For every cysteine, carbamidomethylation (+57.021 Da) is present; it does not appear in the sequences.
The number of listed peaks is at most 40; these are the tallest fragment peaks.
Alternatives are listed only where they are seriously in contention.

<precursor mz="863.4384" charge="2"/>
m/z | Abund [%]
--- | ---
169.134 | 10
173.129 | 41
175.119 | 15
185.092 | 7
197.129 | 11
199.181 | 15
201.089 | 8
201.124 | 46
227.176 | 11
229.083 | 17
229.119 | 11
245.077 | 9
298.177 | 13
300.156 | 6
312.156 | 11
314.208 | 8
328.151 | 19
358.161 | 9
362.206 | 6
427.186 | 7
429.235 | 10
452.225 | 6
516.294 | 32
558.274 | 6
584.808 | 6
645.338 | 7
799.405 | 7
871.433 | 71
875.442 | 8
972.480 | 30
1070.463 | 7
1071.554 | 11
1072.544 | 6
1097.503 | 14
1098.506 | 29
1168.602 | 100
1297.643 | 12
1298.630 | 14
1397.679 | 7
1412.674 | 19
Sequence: SLLDEPVTPEEPRPF
Reliability: 99%
Mods: none | Formula: C78H120N18O26 | Monoisotopic mass: 1724.8621 Da | Cleavages seen: 9 of 14 | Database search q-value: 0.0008 | Order not shown by the fragments: S1-L2, P9-E10, P12-F15
Assignments:
mz,ion
516.294,y4
645.338,y5
871.433,y7
972.480,y8
1071.554,y9
1168.602,y10
584.808,y10²⁺
1297.643,y11
1412.674,y12
201.124,b2
314.208,b3
429.235,b4
558.274,b5
173.129,a2
169.134,PV-CO internal
197.129,PV internal
199.181,LL-CO internal
227.176,LL internal
229.119,LD internal
245.077,DE internal
298.177,PVT internal
328.151,TPE internal
358.161,LDE internal

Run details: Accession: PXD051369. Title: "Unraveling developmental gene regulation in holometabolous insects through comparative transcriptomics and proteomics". The sample was taken from Bombyx mori. Sample details: material: whole animal; time: egg, freshly laid (white); stage: egg. enzyme=trypsin. Acquisition: HCD on Orbitrap Exploris 480.